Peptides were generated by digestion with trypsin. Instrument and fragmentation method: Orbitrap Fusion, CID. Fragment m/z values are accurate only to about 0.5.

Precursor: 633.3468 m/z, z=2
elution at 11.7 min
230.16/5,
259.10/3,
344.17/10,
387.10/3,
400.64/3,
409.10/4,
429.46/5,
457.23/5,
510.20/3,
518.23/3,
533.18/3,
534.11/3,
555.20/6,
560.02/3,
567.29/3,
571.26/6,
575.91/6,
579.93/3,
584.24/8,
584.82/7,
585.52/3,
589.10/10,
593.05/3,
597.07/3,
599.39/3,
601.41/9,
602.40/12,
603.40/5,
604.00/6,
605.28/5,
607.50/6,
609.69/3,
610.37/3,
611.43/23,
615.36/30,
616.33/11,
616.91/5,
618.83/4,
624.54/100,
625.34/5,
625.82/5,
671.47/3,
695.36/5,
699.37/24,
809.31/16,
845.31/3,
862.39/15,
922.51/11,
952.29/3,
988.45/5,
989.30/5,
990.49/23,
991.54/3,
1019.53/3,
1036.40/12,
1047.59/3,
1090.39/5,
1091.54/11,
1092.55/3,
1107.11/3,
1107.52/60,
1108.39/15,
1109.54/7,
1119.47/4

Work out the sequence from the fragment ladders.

Precursor record: m/z 633.3468 | charge 2+ | neutral mass 1264.679 Da.

y ladder, read from the C-terminal end, beginning with water plus a proton (19.018):
y? 567.29: +548.27 = a gap of unknown composition
y? 695.36: +128.07 = Q
y? 809.31: +113.95 = N
y? 922.51: +113.20 = L/I
Final y -> MH+: 343.18 = N with the terminal +229.16

b series, read from the N-terminus, beginning at a proton (1.007):
b1 344.17: +343.16 = N with the terminal +229.16
b2 457.23: +113.06 = L/I
b3 571.26: +114.03 = N
b4 699.37: +128.11 = Q
b5 862.39: +163.02 = Y
b6 990.49: +128.10 = Q
b7 1091.54: +101.05 = T
Going from the last b ion to the whole peptide (MH+ minus water): 156.14 = R

For the matched peptide, [+229.1629]-NLNQYQTR, the calculated mass is 1264.673 Da. The steps do not tell L from I, so the letters chosen there are not shown by the ladders.

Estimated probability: 99%
Fragment annotation: 259.10 -> y2-NH3, 344.17 -> b1, 387.10 -> y3-NH3, 457.23 -> b2, 567.29 -> y4, 571.26 -> b3, 624.54 -> precursor-H2O(2+), 695.36 -> y5, 699.37 -> b4, 809.31 -> y6, 845.31 -> b5-NH3, 862.39 -> b5, 922.51 -> y7, 990.49 -> b6, 991.54 -> b6 13C, 1091.54 -> b7, 1092.55 -> b7 13C